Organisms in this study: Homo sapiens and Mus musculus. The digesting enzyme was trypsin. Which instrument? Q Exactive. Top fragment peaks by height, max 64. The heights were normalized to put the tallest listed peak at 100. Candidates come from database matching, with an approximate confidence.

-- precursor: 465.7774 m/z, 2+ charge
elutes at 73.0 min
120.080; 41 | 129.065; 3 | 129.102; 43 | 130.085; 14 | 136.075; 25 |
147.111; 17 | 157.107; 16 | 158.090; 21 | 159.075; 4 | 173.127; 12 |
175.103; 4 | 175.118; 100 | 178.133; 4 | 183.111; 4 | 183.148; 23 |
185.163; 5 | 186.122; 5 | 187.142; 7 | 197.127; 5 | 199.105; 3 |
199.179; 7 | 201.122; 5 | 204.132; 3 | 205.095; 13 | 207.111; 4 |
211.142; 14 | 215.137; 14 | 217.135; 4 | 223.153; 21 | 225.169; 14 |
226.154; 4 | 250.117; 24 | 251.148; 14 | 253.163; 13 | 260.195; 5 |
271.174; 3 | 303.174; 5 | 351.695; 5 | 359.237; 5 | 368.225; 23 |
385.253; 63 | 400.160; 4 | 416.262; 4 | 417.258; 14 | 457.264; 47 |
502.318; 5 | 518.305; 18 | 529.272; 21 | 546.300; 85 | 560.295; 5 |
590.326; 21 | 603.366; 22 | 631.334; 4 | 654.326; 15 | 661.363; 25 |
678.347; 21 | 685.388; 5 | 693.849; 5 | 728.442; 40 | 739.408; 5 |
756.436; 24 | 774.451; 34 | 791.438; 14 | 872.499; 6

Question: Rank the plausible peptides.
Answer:
  RLFEPLR - 95%

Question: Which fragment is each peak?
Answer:
| m/z | ion |
|---|---|
| 120.080 | immonium F |
| 157.107 | y1-H2O+ |
| 158.090 | y1-NH3+ |
| 175.118 | y1+ |
| 183.148 | int(PL-CO) |
| 211.142 | int(PL) |
| 253.163 | b2-NH3+ |
| 271.174 | y2-NH3+ |
| 368.225 | y3-NH3+ |
| 385.253 | y3+ |
| 417.258 | b3+ |
| 457.264 | precursor-NH3++ |
| 518.305 | a4+ |
| 529.272 | b4-NH3+ |
| 546.300 | b4+ |
| 661.363 | y5+ |
| 728.442 | a6+ |
| 739.408 | b6-NH3+ |
| 756.436 | b6+ |
| 774.451 | y6+ |

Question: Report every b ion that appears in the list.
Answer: b3, b4 and b6.

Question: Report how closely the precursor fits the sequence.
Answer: With a calculated m/z of 465.7796, the error comes to -4.8 ppm.

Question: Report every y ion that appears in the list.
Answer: y1, y3, y5 and y6.